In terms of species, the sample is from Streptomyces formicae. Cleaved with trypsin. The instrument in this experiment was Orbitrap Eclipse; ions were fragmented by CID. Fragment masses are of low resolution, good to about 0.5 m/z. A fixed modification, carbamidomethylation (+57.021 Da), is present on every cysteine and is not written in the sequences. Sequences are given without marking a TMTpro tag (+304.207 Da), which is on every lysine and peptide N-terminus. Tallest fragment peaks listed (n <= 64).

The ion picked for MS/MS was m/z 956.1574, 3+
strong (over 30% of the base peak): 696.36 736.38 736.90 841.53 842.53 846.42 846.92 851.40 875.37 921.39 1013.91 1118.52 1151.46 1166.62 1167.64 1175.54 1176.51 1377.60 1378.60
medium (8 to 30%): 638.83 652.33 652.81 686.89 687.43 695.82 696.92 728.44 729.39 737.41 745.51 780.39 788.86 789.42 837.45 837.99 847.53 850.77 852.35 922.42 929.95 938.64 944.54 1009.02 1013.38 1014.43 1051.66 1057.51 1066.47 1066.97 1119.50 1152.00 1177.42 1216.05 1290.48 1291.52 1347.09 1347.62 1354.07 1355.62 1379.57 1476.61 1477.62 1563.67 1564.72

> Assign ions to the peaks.
652.33 b8++
696.36 b9++
728.44 b3
729.39 b3 13C
736.38 y6
745.51 b10++
789.42 b11++
837.45 b12-H2O++
841.53 b4
842.53 b4 13C
846.92 b12++
850.77 y16++
851.40 y7
852.35 y7 13C
875.37 b13++
922.42 y8
938.64 b5
1009.02 b16++
1013.91 y19++
1051.66 b6
1118.52 y10
1119.50 y10 13C
1151.46 b19++
1166.62 b7
1167.64 b7 13C
1175.54 y11
1176.51 y11 13C
1290.48 y12
1291.52 y12 13C
1377.60 y13
1476.61 y14
1477.62 y14 13C
1563.67 y15
1564.72 y15 13C

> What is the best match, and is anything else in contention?
#1 YLFIPLDHSVSDGPVADAVEFDR | 99%

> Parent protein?
2-amino-3,7-dideoxy-D-threo-hept-6-ulosonate synthase (KY5_6732, A0A291QIX5), residues 26 to 48.